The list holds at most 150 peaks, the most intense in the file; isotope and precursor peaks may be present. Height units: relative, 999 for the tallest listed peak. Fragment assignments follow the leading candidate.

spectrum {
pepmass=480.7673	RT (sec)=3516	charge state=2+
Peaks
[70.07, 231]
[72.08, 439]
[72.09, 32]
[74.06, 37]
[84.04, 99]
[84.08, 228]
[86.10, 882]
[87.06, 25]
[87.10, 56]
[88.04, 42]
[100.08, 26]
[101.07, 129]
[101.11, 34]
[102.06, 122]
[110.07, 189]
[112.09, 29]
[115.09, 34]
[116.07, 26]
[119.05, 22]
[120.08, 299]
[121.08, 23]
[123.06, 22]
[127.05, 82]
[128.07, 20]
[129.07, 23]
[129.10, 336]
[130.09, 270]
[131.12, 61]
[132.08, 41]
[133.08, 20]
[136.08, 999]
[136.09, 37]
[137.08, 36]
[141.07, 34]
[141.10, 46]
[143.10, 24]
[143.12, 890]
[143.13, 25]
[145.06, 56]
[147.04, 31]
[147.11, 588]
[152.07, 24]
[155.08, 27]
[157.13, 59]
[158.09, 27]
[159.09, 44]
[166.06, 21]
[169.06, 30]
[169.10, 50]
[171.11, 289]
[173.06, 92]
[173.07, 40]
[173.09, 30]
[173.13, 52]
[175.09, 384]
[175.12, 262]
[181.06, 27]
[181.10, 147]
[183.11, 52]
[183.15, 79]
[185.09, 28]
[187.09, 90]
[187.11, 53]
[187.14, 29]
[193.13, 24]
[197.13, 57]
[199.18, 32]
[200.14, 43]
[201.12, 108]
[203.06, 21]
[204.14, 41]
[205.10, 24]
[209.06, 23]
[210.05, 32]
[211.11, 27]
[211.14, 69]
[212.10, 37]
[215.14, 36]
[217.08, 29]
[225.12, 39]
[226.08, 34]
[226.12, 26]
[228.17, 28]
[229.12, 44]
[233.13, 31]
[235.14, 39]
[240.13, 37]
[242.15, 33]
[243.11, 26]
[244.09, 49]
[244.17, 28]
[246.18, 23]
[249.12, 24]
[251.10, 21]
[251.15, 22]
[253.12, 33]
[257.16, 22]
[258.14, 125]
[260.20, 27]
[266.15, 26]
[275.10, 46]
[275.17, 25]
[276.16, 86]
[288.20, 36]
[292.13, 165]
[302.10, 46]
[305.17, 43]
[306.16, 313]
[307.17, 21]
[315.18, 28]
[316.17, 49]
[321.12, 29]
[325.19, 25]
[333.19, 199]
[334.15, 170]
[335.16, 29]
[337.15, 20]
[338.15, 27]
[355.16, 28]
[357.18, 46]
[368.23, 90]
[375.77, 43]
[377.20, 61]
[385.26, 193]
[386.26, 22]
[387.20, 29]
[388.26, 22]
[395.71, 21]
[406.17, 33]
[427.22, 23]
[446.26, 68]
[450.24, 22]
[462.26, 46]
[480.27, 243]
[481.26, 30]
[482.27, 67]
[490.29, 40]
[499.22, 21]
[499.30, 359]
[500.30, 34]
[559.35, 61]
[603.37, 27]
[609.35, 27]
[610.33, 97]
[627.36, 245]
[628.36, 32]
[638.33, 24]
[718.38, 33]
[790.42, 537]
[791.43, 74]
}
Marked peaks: immonium P 70.07, immonium V 72.08, immonium Q-NH3 84.04, immonium L/I 86.10, immonium N 87.06, immonium L/I 13C 87.10, immonium Q 101.07, immonium R-NH3 112.09, immonium Y 136.08, immonium Y 13C 137.08, a2 143.12, y1-NH3 158.09, b2 171.11, y1 175.12, int. PL-CO 183.15, int. PL 211.14, int. NP 212.10, int. QN 243.11, y2 288.20, int. YQ 292.13, b3-H2O 316.17, int. NPL 325.19, y3-NH3 368.23, y3 385.26, y3 13C 386.26, y6-NH3++ 387.20, y6++ 395.71, int. YQN 406.17, y4 499.30, y4 13C 500.30, y5-NH3 610.33, y5 627.36, y5 13C 628.36, y6 790.42, y6 13C 791.43
Rank 1: AVYQNPLR (0.99)
Modifications: none | Formula: C43H69N13O12 | Calculated monoisotopic mass: 959.5189 Da | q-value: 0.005 | Protein match: NADH dehydrogenase [ubiquinone] 1 alpha subcomplex subunit 7 (ndua-7, O02267) | Taxon: Caenorhabditis elegans | Observed mass: 959.520 Da

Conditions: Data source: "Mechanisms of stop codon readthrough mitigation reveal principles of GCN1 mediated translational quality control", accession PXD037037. Species in the dataset: Caenorhabditis elegans and Homo sapiens. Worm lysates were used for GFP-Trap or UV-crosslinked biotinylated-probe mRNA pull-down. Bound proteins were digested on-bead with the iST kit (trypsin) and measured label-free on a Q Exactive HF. Peptides were generated by digestion with trypsin. These are HCD spectra acquired on Q Exactive HF.